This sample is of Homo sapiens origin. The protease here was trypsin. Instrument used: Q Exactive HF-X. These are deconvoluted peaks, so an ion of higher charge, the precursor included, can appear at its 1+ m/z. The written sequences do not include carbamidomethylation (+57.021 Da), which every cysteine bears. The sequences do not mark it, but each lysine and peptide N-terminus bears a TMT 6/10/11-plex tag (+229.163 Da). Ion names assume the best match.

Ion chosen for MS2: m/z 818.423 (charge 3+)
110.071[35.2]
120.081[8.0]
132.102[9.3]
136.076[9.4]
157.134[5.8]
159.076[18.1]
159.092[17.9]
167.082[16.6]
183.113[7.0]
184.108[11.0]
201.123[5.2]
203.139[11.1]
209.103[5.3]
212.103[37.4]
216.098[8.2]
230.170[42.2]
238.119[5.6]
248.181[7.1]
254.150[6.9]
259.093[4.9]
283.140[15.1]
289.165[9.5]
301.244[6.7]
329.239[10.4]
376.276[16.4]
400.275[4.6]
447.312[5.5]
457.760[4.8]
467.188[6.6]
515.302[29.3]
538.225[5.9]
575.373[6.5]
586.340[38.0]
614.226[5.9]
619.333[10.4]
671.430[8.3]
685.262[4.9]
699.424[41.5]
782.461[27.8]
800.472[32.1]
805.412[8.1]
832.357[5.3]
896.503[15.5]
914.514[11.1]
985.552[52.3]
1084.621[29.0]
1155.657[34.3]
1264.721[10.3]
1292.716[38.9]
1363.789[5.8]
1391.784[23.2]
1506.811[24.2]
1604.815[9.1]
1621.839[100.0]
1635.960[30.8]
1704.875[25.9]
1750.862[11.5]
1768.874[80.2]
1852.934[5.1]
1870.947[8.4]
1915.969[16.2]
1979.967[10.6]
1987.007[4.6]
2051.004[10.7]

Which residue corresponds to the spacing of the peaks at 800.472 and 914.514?
Gap: 114.042 | Match: asparagine (N) | Residue mass: 114.043

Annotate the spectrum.
110.071 → imm(H)
132.102 → y1
159.076 → int(SA)
183.113 → int(LS-H2O)
184.108 → int(PN-CO)
201.123 → int(LS)
203.139 → y2
209.103 → int(AH)
212.103 → int(PN)
216.098 → int(TN)
230.170 → whole tag
283.140 → int(PNA)
301.244 → a1
329.239 → b1
400.275 → b2
467.188 → int(HVDD)
515.302 → b3
586.340 → b4
671.430 → a5
699.424 → b5
782.461 → b6-H2O
800.472 → b6
896.503 → b7-H2O
914.514 → b7
985.552 → b8
1084.621 → b9
1155.657 → b10
1264.721 → a11
1292.716 → b11
1363.789 → a12
1391.784 → b12
1506.811 → b13
1604.815 → b14-NH3
1621.839 → b14
1704.875 → b15-CH4SO
1750.862 → b15-H2O
1768.874 → b15
1915.969 → b17-CH4SO
1979.967 → b17
1987.007 → b18-CH4SO
2051.004 → b18

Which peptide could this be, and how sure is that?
{"VADALTNAVAHVDDM(ox)PNALSAL": 0.95, "VADALTNAVAHVDDMP(ox)NALSAL": 0.05}

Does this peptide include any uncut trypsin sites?
Zero missed sites.

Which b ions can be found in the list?
b1, b2, b3, b4, b5, b6, b7, b8, b9, b10, b11, b12, b13, b14, b15, b17 and b18.

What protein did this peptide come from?
Hemoglobin subunit alpha (HBA1, P69905), residues 63 to 84.